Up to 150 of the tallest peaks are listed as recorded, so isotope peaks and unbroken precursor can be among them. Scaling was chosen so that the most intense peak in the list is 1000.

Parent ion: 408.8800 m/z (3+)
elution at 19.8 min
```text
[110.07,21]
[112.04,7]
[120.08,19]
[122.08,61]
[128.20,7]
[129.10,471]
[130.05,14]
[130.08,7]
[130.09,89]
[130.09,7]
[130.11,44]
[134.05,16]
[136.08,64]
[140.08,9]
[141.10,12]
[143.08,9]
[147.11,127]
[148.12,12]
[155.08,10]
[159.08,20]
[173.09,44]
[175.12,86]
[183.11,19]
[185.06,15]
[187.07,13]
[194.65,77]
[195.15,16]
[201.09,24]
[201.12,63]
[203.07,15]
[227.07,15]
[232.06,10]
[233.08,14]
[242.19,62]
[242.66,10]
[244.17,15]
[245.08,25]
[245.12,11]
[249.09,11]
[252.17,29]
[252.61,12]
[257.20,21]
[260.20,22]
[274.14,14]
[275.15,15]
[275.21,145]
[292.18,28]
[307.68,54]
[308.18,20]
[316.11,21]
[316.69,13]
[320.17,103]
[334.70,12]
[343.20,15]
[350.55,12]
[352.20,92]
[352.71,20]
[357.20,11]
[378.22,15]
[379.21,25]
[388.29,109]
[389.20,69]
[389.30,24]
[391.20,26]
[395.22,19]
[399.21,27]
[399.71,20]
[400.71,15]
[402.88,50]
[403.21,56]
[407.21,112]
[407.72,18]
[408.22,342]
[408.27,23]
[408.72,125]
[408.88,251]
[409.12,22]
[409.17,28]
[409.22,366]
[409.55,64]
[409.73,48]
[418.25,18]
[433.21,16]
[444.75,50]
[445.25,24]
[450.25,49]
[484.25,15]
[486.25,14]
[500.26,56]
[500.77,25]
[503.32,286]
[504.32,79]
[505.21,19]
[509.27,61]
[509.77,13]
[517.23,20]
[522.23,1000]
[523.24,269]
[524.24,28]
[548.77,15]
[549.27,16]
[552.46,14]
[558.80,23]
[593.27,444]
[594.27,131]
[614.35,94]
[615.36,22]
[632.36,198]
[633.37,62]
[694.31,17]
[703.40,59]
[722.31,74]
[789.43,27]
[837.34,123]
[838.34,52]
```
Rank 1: RYSDAEDLKK
P(correct): 99%
Close rivals: none
Modifications: none
Molecular formula: C52H85N15O19
Precursor error: +2.9 ppm
Explained intensity: 76%
Backbone bonds with an ion: 8 of 9
Protein: Protein CBFA2T1 (RUNX1T1, Q06455)
Residues: 395-404
Protein's organism: Homo sapiens
Neutral mass: 1223.618 Da
Stretches of unproven order: R1-Y2
Ions assigned:
y1-H2O 129.10
y1-NH3 130.09
imm(Y) 136.08
y1 147.11
y1 iso1 148.12
int(DA-CO) 159.08
int(AE-CO) 173.09
int(SD-H2O) 185.06
int(DA) 187.07
y3++ 194.65
y3++ iso1 195.15
int(AE) 201.09
int(SD) 203.07
int(LK) 242.19
int(ED) 245.08
y4++ 252.17
b4-H2O++ 252.61
y2-H2O 257.20
y2 275.21
a2 292.18
y5-H2O++ 307.68
y5-H2O++ iso1 308.18
int(DAE) 316.11
y5++ 316.69
b2 320.17
y6++ 352.20
y6++ iso1 352.71
a3 379.21
y3 388.29
b3-H2O 389.20
y3 iso1 389.30
p-H2O+++ 402.88
p-H2O+++ iso1 403.21
b3 407.21
p+++ 408.88
p+++ iso1 409.22
p+++ iso2 409.55
y4 503.32
y4 iso1 504.32
b4-NH3 505.21
b4 522.23
b4 iso1 523.24
b4 iso2 524.24
b5 593.27
b5 iso1 594.27
y5-H2O 614.35
y5-H2O iso1 615.36
y5 632.36
y5 iso1 633.37
y6 703.40
b6 722.31
b7 837.34
b7 iso1 838.34

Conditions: The sample was taken from Homo sapiens. Enzyme: trypsin. For these spectra the fragmentation method was HCD.